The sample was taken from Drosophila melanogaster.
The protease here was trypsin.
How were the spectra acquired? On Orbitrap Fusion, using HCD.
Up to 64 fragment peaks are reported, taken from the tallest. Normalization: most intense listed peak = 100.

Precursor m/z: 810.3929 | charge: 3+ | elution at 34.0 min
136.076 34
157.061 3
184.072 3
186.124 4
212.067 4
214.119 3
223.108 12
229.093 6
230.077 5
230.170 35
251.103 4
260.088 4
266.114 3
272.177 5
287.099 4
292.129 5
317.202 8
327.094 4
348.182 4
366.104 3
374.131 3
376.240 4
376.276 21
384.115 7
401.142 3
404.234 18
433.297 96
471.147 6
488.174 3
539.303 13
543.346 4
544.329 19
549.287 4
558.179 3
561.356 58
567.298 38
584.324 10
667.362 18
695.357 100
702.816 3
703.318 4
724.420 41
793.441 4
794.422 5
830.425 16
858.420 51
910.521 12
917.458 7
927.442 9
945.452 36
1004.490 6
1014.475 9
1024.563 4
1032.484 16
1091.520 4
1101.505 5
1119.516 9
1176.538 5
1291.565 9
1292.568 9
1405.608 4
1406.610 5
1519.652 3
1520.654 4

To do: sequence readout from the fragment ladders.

The precursor m/z of 810.3929 at charge 3+ translates to a neutral mass of 2428.157 Da.

y fragments, read from the C-terminus, starting with one water and one proton (19.018):
y1 376.276: +357.258 = K(+229.16)
y2 433.297: +57.021 = G
y3 561.356: +128.059 = Q
y4 724.420: +163.064 = Y
y6 910.521: +186.101 = maybe S + V; order not shown
y7 1024.563: +114.042 = N
The last y ion falls 1404.60 short of MH+, which corresponds to unidentified residues

b ladder, read from the N-terminal end, beginning with a proton (1.007):
b1 317.202: +316.195 = S with the terminal +229.16
b2 404.234: +87.032 = S
b3 567.298: +163.064 = Y
b4 695.357: +128.059 = Q
b5 858.420: +163.063 = Y
b6 945.452: +87.032 = S
b7 1032.484: +87.032 = S
b8 1119.516: +87.032 = S
b9 1176.538: +57.022 = G
b10 1291.565: +115.027 = D
b11 1405.608: +114.043 = N
b12 1519.652: +114.044 = N

Partial sequence: (+229.16)-SSYQYSSSGDNN[186.101]YQGK(+229.16).

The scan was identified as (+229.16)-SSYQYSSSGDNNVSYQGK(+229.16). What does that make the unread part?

VS weighs 186.100, for the gap of 186.101.
Calculated mass 2428.155 Da; observed 2428.157 Da.

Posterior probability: 99%
Peak labels:
* 376.276 = y1+
* 433.297 = y2+
* 561.356 = y3+
* 724.420 = y4+
* 910.521 = y6+
* 1024.563 = y7+
* 317.202 = b1+
* 404.234 = b2+
* 567.298 = b3+
* 695.357 = b4+
* 858.420 = b5+
* 945.452 = b6+
* 1032.484 = b7+
* 1119.516 = b8+
* 1176.538 = b9+
* 1291.565 = b10+
* 1405.608 = b11+
* 1519.652 = b12+
* 543.346 = y3-H2O+
* 544.329 = y3-NH3+
* 793.441 = y5-H2O+
* 794.422 = y5-NH3+
* 549.287 = b3-H2O+
* 927.442 = b6-H2O+
* 1014.475 = b7-H2O+
* 1101.505 = b8-H2O+
* 376.240 = a2+
* 539.303 = a3+
* 667.362 = a4+
* 830.425 = a5+
* 917.458 = a6+
* 1004.490 = a7+
* 1091.520 = a8+
* 186.124 = int(NV-CO)
* 214.119 = int(NV)
* 223.108 = int(SY-CO)
* 229.093 = int(NN)
* 230.077 = int(DN)
* 251.103 = int(SY)
* 260.088 = int(SGD)
* 287.099 = int(GDN)
* 292.129 = int(YQ)
* 374.131 = int(SGDN)
* 401.142 = int(GDNN)
* 136.076 = immonium Y
* 230.170 = tag ion
* 1292.568 = b10+ 13C
* 1406.610 = b11+ 13C
* 1520.654 = b12+ 13C